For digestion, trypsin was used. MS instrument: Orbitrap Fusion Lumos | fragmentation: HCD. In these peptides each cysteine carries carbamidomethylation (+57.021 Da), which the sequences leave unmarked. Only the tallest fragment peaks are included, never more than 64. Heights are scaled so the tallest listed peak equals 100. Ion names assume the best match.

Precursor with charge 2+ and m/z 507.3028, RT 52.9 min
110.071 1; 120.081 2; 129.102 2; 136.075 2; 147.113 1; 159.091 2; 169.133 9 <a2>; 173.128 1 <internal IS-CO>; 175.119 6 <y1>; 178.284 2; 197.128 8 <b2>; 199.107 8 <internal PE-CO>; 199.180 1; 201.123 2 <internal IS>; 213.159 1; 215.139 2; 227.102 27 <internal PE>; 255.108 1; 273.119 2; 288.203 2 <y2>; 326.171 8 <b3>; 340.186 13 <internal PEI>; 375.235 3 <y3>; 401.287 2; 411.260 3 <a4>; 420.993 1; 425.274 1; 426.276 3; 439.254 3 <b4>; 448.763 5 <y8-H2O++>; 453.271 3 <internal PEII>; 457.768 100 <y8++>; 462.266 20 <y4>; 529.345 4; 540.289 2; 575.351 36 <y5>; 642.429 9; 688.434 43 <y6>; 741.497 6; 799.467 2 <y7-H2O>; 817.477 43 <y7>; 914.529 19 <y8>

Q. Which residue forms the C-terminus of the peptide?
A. Arginine, R.

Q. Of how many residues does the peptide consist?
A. 9 residues long.

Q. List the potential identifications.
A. {"VPEIISSIR": 0.99}

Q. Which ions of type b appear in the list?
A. b2, b3 and b4.